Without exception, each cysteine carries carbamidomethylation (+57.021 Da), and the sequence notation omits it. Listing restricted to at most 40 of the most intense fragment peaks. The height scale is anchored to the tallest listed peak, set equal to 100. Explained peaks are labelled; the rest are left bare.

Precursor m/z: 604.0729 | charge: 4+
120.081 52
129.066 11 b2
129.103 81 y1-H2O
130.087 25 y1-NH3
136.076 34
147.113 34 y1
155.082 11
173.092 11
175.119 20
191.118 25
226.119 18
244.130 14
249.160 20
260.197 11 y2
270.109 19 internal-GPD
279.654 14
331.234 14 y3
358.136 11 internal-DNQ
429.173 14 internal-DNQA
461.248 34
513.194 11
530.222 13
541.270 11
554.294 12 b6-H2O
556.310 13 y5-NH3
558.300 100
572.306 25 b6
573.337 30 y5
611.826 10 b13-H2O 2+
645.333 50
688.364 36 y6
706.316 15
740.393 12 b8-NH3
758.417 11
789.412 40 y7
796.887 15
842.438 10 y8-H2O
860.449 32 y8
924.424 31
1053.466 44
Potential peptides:
1. GADKTVKGPDGLTALEATDNQAIK | 0.90
Chemical formula: C102H173N29O38
Theoretical neutral mass: 2412.2496 Da
Precursor mass error: +5.3 ppm
Explained intensity: 44%
Backbone bonds with an ion: 9 of 23
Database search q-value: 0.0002
Protein match: Myotrophin (Mtpn, P62774)
Species: Mus musculus
Neutral mass: 2412.262 Da
Residues the ladder does not order: G1-A2, D3-V6, K7-E16, N20-Q21

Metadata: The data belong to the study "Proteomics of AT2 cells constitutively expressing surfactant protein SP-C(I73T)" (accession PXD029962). The sample material stems from Mus musculus. For digestion, trypsin was used. The spectra come from Q Exactive HF, and fragmentation was by HCD.